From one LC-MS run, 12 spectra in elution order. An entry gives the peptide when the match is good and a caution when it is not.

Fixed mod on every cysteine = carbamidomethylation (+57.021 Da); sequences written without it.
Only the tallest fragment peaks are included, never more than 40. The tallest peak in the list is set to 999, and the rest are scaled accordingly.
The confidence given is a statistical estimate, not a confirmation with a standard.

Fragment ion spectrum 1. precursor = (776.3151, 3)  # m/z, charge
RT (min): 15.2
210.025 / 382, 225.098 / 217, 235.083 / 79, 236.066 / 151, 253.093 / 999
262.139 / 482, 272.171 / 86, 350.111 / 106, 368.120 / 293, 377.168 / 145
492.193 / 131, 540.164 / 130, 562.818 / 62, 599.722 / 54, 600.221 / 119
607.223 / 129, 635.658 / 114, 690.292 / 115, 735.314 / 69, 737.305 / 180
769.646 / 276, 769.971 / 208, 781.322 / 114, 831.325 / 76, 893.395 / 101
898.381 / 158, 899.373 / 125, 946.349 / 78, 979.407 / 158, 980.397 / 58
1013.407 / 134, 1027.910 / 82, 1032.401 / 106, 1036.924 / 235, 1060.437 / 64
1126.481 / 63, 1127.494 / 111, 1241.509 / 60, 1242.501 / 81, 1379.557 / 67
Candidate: MSGGRFDFDDGGAYCGGWEGGK picked at isotope +1, 35%
Interpreted peaks:
769.971  precursor-H2O+++
898.381  b8
1013.407  b9
1242.501  b12

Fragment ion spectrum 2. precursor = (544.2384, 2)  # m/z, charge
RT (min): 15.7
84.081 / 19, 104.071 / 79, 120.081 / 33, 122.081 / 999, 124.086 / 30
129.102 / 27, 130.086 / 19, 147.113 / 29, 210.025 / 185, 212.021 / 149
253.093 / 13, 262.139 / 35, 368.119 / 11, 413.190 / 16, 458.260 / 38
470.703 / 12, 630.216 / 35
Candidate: FDDHDPVDK, 90%
Calculated mass: 1086.4618 Da | Precursor error: +0.4 ppm | Order not fixed by the main ion series: D3-D5, P6-V7
Interpreted peaks:
84.081  K-NH3 immonium
120.081  F immonium
129.102  y1-H2O
130.086  y1-NH3
147.113  y1
262.139  y2
413.190  y7++
458.260  y4
470.703  y8++
630.216  b5

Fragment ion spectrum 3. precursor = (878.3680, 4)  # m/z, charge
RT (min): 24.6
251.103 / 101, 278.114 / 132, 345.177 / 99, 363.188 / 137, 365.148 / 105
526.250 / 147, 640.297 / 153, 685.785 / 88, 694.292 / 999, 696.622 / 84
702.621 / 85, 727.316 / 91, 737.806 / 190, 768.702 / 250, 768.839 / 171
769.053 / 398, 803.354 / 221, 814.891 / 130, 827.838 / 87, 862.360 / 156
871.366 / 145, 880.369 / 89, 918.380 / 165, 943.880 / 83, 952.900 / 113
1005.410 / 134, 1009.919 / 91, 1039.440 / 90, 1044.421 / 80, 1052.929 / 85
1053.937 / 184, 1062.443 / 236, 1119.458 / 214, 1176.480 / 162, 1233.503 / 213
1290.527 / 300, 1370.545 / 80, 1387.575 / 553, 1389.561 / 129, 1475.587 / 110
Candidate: Q[+0.9840]KGYNHGQGSYSYSNSYNSPGGGGGSDYNYESK, 40% or QKGYNHGQGSYSYSNSYNSPGGGGGSDYNYESK picked at isotope +1, 30% or QKGYN[+0.9840]HGQGSYSYSNSYNSPGGGGGSDYNYESK, 5% or QKGYNHGQGSYSYSN[+0.9840]SYNSPGGGGGSDYNYESK, 5%
Interpreted peaks for the first candidate:
251.103  internal SY
278.114  internal YN
345.177  y3-H2O
363.188  y3
365.148  internal YSN
526.250  y4
640.297  y5
685.785  y14-NH3++
694.292  y14++
727.316  b13-H2O++
737.806  y15++
803.354  y6
827.838  b15-H2O++
871.366  b16-H2O++
880.369  b16++
918.380  y7
952.900  b17-H2O++
1005.410  y8
1009.919  b18-H2O++
1044.421  y9-H2O
1062.443  y9
1119.458  y10
1176.480  y11
1233.503  y12
1290.527  y13
1370.545  y14-NH3
1387.575  y14

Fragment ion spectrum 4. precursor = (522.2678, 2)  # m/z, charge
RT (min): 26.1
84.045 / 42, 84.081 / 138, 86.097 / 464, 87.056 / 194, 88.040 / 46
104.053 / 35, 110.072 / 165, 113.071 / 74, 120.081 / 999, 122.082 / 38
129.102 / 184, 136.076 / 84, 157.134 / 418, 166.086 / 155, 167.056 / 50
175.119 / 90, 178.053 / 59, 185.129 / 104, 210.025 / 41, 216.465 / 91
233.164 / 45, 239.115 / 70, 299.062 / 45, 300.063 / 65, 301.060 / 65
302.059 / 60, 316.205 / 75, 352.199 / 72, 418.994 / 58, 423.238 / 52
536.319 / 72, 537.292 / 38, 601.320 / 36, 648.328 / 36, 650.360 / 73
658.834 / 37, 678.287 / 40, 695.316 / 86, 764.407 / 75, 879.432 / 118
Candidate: AITHLNNNF, 85%
Calculated mass: 1042.5196 Da | Precursor error: +1.4 ppm | Order not fixed by the main ion series: A1-I2, T3-H4
Interpreted peaks:
86.097  L/I immonium
87.056  N immonium
110.072  H immonium
120.081  F immonium
157.134  a2
166.086  y1
185.129  b2
239.115  internal TH
352.199  internal ITH
423.238  b4
536.319  b5
650.360  b6
764.407  b7

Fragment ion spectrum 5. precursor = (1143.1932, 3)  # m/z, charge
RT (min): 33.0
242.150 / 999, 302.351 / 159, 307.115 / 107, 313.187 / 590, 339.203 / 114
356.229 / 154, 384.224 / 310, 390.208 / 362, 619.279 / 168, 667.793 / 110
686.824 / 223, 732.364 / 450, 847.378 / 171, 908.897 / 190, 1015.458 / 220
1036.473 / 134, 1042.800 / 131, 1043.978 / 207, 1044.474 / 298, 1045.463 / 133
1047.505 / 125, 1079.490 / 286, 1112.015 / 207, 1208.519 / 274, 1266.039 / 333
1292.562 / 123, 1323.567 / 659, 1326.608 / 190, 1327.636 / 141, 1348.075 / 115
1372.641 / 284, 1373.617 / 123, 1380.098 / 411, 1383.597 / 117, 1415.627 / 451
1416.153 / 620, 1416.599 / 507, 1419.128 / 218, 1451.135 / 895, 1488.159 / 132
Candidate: ERLQAALDDEEAGGRPAM[+15.9949]EPGNGSLDLGGDSAGR, 90%
Calculated mass: 3426.5706 Da | Precursor error: -3.7 ppm | Order not fixed by the main ion series: E1-Q4, D9-E11, G14-R15, P16-E19, P20-G23, S24-L25, G28-D30, S31-R34
Interpreted peaks:
242.150  internal LQ
313.187  internal LQA
384.224  internal LQAA
390.208  y4
619.279  y7
686.824  y15++
732.364  y8
847.378  y9
908.897  y19++
1015.458  y21++
1043.978  y22++
1044.474  y22++ iso1
1047.505  y11
1079.490  y23++
1266.039  y26++
1323.567  y27++
1372.641  y15
1380.098  y28++
1415.627  y29++
1451.135  y30++

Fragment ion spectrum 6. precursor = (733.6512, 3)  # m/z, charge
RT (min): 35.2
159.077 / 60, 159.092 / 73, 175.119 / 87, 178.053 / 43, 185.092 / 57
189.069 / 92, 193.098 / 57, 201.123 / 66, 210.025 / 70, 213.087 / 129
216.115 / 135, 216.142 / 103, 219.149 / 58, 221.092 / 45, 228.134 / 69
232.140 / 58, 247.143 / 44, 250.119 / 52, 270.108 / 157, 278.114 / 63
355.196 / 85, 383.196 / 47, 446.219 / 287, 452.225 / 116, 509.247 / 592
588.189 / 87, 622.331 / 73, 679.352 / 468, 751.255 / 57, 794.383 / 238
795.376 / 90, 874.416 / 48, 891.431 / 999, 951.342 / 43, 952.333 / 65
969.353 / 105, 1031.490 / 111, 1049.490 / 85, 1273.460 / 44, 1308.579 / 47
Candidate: MGM[+15.9949]GNNYSGGYGTPDGLGGYGR picked at isotope +2, 75% or M[+15.9949]GMGNNYSGGYGTPDGLGGYGR picked at isotope +2, 10%
Interpreted peaks for the first candidate:
159.077  internal GT
175.119  y1
185.092  internal PD-CO
189.069  b2
193.098  internal GY-CO
213.087  internal PD
221.092  internal GY
228.134  internal GLG
232.140  y2
250.119  internal NY-CO
270.108  internal PDG
278.114  internal NY
446.219  y9++
452.225  y4
509.247  y5
622.331  y6
679.352  y7
794.383  y8
891.431  y9
1031.490  y11-H2O
1049.490  y11

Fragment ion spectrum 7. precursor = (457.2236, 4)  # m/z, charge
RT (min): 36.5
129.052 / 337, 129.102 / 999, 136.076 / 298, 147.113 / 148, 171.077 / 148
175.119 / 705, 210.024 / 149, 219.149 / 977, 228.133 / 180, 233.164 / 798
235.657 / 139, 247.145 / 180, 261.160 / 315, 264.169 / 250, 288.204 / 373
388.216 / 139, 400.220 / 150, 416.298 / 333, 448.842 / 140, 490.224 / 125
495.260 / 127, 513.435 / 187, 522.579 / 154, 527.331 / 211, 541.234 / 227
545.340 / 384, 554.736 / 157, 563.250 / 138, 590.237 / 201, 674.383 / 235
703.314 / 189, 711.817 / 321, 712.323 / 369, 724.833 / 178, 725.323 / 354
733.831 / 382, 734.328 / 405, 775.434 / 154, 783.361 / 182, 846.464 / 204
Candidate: IFVGGLNPEATEEKIR plus an iron(III) ion in place of three protons (+52.911 Da), site not determined, 90%
Interpreted peaks:
175.119  y1
219.149  internal FV-CO
228.133  internal LN
233.164  a2
247.145  internal FV
261.160  b2
264.169  y4-H2O++
288.204  y2
388.216  y6++
416.298  y3
522.579  y14+++
527.331  y4-H2O
545.340  y4
674.383  y5
733.831  y13++
734.328  y13++ iso1
775.434  y6
783.361  y14++
846.464  y7

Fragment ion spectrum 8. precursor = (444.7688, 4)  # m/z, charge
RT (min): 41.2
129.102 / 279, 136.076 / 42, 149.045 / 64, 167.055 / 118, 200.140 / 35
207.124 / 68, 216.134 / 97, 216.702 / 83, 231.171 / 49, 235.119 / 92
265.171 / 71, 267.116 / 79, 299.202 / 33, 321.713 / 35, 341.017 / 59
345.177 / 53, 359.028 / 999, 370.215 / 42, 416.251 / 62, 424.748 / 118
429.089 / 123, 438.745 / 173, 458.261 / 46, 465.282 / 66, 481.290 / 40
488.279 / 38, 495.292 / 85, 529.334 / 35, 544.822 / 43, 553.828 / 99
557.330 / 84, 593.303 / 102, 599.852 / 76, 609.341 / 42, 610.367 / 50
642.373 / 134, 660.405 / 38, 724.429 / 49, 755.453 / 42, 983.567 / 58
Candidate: ISKEVLAGRPLFPHVL, 90%
Calculated mass: 1775.0458 Da | Precursor error: +0.2 ppm | Order not fixed by the main ion series: I1-K3, A7-F12, P13-H14, V15-L16
Interpreted peaks:
231.171  y2
458.261  b4
465.282  y4
529.334  a5
553.828  y10++
557.330  b5
610.367  y11++
724.429  y13++

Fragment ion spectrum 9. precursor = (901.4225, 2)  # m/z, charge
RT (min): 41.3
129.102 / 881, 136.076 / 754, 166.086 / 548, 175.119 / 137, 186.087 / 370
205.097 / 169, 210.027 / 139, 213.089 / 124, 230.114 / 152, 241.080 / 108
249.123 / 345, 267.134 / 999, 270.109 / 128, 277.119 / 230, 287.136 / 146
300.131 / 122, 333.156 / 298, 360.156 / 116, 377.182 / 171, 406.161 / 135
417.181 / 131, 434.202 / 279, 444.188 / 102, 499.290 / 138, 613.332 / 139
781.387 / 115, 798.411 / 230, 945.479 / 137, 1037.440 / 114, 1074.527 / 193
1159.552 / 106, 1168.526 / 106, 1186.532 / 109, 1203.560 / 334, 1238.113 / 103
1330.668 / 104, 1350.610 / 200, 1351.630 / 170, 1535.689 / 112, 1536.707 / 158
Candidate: GLKAENGQFEEFGQTF, 99%
Calculated mass: 1800.8319 Da | Precursor error: -0.8 ppm | Order not fixed by the main ion series: G1-E5, G7-Q8, G13-Q14
Interpreted peaks:
166.086  y1
186.087  internal GQ
205.097  internal FG
230.114  internal QT
249.123  y2-H2O
267.134  y2
277.119  internal FE
287.136  internal GQT
300.131  internal NGQ
333.156  internal GQF
377.182  y3-H2O
406.161  internal FEE
434.202  y4-H2O
499.290  b5
613.332  b6
781.387  b8-NH3
798.411  b8
945.479  b9
1074.527  b10
1186.532  b11-NH3
1203.560  b11
1350.610  b12
1535.689  b14

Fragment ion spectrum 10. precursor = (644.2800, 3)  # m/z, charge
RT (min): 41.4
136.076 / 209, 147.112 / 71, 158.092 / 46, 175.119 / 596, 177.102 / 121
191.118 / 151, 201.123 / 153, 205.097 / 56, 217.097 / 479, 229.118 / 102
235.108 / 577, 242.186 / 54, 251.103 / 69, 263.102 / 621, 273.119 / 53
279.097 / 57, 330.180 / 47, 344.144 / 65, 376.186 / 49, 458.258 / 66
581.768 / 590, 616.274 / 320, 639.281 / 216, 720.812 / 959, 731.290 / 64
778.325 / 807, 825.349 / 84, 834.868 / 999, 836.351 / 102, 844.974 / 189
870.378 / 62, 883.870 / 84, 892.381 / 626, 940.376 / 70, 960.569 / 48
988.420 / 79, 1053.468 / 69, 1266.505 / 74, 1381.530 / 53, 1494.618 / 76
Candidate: FDLDYDFQRDYYDR, 99%
Calculated mass: 1929.8170 Da | Precursor error: +0.6 ppm | Order not fixed by the main ion series: F7-D10, Y11-D13
Interpreted peaks:
136.076  Y immonium
158.092  y1-NH3
175.119  y1
201.123  internal DL-CO
229.118  internal DL
235.108  a2
251.103  internal DY-CO
263.102  b2
273.119  y2-NH3
279.097  internal DY
344.144  internal DLD
376.186  b3
581.768  y8++
616.274  y4
639.281  y9++
720.812  y10++
778.325  y11++
834.868  y12++
870.378  y6-NH3
883.870  y13-NH3++
892.381  y13++

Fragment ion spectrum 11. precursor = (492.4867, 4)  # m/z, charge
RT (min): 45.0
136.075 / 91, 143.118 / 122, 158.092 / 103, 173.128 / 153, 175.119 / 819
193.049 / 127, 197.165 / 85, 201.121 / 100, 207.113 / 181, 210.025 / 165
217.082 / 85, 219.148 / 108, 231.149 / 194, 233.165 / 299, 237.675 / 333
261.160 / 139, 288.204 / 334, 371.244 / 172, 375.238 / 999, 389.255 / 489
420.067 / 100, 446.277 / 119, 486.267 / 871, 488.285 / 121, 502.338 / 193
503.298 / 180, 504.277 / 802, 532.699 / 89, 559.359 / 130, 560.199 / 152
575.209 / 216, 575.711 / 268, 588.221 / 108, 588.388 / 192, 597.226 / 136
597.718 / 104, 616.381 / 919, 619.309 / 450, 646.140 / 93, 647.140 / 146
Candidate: FTQLEEDLKDEDESLR, 90%
Calculated mass: 1965.9167 Da | Precursor error: +0.5 ppm | Order not fixed by the main ion series: F1-E5, E6-D12
Interpreted peaks:
158.092  y1-NH3
175.119  y1
217.082  internal ES
288.204  y2
375.238  y3
486.267  y4-H2O
504.277  y4
619.309  b5

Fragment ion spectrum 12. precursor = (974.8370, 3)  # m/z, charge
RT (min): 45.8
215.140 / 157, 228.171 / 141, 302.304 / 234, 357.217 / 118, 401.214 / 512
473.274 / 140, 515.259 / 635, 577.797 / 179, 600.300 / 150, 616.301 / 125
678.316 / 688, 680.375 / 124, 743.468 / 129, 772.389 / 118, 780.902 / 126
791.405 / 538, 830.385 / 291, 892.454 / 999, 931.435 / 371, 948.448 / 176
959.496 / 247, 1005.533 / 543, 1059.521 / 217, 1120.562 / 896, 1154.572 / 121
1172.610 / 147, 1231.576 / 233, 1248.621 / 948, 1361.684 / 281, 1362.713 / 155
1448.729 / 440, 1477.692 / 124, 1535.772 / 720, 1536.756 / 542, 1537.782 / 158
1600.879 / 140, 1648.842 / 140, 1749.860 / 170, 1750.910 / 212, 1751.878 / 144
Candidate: KVEQDTETKITISSLQDLTLYNPER picked at isotope +1, 65%
Interpreted peaks:
215.140  internal IT
228.171  b2
357.217  b3
401.214  y3
515.259  y4
577.797  b10-H2O++
600.300  b5
616.301  y10-NH3++
678.316  y5
772.389  b14-NH3++
780.902  b14++
791.405  y6
830.385  b7
892.454  y7
931.435  b8
1005.533  y8
1059.521  b9
1120.562  y9
1172.610  b10
1231.576  y10-NH3
1248.621  y10
1361.684  y11
1448.729  y12
1535.772  y13
1648.842  y14

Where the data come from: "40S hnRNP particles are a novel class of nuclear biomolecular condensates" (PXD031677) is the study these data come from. Sample organism: Homo sapiens. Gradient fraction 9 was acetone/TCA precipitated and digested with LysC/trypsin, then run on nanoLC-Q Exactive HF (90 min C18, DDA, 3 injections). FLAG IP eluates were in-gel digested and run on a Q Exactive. Protease for the digest: trypsin.